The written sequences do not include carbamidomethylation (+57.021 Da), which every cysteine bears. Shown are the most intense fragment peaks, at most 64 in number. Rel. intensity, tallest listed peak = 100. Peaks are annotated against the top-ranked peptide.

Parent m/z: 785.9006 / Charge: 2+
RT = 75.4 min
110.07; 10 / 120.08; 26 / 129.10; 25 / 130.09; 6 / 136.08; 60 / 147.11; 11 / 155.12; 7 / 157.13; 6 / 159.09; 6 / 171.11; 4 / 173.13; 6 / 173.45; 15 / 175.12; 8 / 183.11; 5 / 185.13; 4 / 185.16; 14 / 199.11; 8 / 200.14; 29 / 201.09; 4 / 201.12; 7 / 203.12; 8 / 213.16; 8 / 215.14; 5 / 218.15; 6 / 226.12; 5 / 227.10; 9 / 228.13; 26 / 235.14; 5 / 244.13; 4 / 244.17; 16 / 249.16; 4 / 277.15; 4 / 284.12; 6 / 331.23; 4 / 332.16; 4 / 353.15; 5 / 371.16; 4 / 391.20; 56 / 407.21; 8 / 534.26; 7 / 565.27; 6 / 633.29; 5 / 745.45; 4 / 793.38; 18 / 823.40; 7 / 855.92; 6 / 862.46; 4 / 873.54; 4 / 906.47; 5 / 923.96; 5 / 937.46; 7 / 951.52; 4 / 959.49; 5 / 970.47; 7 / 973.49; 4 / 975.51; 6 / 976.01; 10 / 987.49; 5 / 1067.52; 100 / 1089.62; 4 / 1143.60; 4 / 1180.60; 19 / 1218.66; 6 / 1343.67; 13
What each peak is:
y1: 175.12
y3: 407.21
y7: 823.40
y8: 970.47
y9: 1067.52
y9++: 534.26
y10: 1180.60
y11: 1343.67
b2: 228.13
b3: 391.20
a2: 200.14
int(TI): 215.14
int(LY-CO): 249.16
int(LY): 277.15
int(PFS): 332.16
immonium F: 120.08
immonium Y: 136.08
Peptide call: NLYLPFSTIDMTR 99%
PTMs: none
Formula: C71H111N17O21S
Precursor error: +0.3 ppm
Bond coverage: 7 of 12
Protein match: Multidrug efflux transporter YajR-like (SMUL_2986, A0AA86AQS0)
Residues: 385-397
Species: Sulfurospirillum multivorans
Precursor neutral mass: 1569.787 Da
Residues whose order the peaks leave open: N1-L2, S7-D10, M11-T12

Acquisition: Species in the dataset: Sulfurospirillum multivorans and Sulfurospirillum cavolei NBRC 109482. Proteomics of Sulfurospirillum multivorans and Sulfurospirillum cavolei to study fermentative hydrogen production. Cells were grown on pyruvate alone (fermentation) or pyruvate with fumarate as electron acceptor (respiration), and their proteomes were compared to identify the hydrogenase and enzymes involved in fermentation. Experimental condition: material: cells; extract: crude extract, short SDS gel cleanup. The digesting enzyme was trypsin. Fragmentation was carried out by HCD, with Orbitrap Fusion as the instrument.